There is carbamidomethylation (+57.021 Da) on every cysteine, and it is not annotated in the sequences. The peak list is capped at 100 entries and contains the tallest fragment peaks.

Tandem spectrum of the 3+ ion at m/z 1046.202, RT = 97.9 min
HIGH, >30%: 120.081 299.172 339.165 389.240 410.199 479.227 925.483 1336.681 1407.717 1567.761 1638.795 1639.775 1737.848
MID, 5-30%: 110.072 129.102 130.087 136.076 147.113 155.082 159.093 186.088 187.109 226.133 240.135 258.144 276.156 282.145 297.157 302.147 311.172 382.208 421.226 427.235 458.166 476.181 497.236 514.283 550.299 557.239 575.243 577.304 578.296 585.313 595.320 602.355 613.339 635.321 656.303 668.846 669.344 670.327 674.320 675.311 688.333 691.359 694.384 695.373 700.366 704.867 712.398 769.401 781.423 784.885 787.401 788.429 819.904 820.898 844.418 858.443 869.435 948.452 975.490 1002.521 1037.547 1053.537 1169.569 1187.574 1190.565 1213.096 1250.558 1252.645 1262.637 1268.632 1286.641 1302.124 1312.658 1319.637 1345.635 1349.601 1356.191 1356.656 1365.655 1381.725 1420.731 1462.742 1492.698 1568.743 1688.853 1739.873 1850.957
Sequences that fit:
#1 QGLGASVVSWSDVIVACAPWQHWNVLEK | 99%
Modifications: only the fixed ones
Chemical formula: C143H214N38O40S
Share of listed intensity explained: 58%
Backbone bonds with an ion: 20 of 27
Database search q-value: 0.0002
From protein: Integrin alpha-IIb (ITGA2B, P08514)
Neutral mass: 3135.584 Da
Residues whose order the peaks leave open: Q1-G2, G4-A5, S6-V7, W10-D12, P19-W20, N24-V25
Marked peaks: y1+ = 147.113 | y2+ = 276.156 | y3+ = 389.240 | y5+ = 602.355 | y6+ = 788.429 | y7+ = 925.483 | y8+ = 1053.537 | y10+ = 1336.681 | y10++ = 668.846 | y11+ = 1407.717 | y12+ = 1567.761 | y13+ = 1638.795 | y13++ = 819.904 | y14+ = 1737.848 | y14++ = 869.435 | y15+ = 1850.957 | y16++ = 975.490 | y19++ = 1169.569 | y20++ = 1213.096 | y21++ = 1262.637 | b2+ = 186.088 | b3+ = 299.172 | b5+ = 427.235 | b7+ = 613.339 | b8+ = 712.398 | b12+ = 1187.574 | b13+ = 1286.641 | y1-H2O+ = 129.102 | y1-NH3+ = 130.087 | y2-H2O+ = 258.144 | y10-NH3+ = 1319.637 | b3-NH3+ = 282.145 | b4-NH3+ = 339.165 | b5-NH3+ = 410.199 | b6-NH3+ = 497.236 | b7-H2O+ = 595.320 | b8-H2O+ = 694.384 | b8-NH3+ = 695.373 | b9-H2O+ = 781.423 | b13-H2O+ = 1268.632 | b14-H2O+ = 1381.725 | b25-H2O++ = 1365.655 | internal SV = 187.109 | internal SWSD = 476.181 | Imm-H = 110.072 | Imm-W = 159.093 | y10++ 13C = 669.344

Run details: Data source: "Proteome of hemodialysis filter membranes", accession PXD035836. Biological source: Homo sapiens. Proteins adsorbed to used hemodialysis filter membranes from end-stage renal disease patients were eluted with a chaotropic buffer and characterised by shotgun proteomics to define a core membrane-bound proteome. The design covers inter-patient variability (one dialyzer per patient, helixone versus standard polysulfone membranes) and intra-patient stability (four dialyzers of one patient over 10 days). Sample details: material: hemodialysis membrane eluate; clinical group: end stage renal disease; treatment: hemodialysis; extract: chaotropic buffer elution; time: day 5; method: Orbitrap Exploris 480 with FAIMS. Peptides were produced with trypsin as the protease. The method of fragmentation was HCD.